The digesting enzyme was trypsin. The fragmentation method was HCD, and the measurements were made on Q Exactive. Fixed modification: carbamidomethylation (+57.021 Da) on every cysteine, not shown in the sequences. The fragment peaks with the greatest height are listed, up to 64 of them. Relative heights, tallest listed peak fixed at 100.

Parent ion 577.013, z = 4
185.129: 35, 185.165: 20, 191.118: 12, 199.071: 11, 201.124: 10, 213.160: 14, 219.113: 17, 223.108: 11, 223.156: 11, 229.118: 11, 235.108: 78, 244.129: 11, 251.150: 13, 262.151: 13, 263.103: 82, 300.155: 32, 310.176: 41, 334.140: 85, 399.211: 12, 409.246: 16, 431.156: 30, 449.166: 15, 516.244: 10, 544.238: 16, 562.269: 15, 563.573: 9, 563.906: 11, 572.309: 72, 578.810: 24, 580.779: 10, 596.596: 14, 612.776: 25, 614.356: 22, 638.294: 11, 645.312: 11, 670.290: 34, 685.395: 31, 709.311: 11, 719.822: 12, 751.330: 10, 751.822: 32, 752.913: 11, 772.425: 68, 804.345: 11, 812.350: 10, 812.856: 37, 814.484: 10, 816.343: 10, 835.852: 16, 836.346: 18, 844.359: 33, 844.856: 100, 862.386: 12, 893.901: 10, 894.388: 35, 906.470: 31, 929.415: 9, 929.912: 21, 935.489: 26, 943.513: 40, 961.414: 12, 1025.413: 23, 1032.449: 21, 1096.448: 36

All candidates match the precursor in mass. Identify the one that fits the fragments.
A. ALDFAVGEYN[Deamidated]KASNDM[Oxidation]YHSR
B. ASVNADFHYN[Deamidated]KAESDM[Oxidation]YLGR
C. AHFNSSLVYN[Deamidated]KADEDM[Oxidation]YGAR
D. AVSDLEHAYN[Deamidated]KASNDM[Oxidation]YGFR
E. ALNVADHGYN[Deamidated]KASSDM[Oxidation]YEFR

A, that is, ALDFAVGEYN[Deamidated]KASNDM[Oxidation]YHSR. A count of matched b and y ions gives 17 for A, 0 for B, 0 for C, 1 for D and 1 for E.

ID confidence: 0.98
Annotation: {"185.129": "b2", "262.151": "y2", "300.155": "b3", "334.140": "internal DFA", "399.211": "y3", "562.269": "y4", "563.573": "y14 3+", "563.906": "y14 3+ isotope", "580.779": "y10-CH4SO 2+", "596.596": "y15 3+", "612.776": "y10 2+", "638.294": "y11-CH4SO 2+", "645.312": "y5-CH4SO", "670.290": "y11 2+", "709.311": "y5", "719.822": "y12-CH4SO 2+", "751.822": "y12 2+", "812.856": "y14-CH4SO 2+", "816.343": "y13 2+", "835.852": "y14-H2O 2+", "836.346": "y14-NH3 2+", "844.856": "y14 2+", "862.386": "y15-CH4SO 2+", "894.388": "y15 2+", "929.912": "y16 2+", "961.414": "y8-CH4SO", "1025.413": "y8", "1032.449": "y9-CH4SO", "1096.448": "y9"}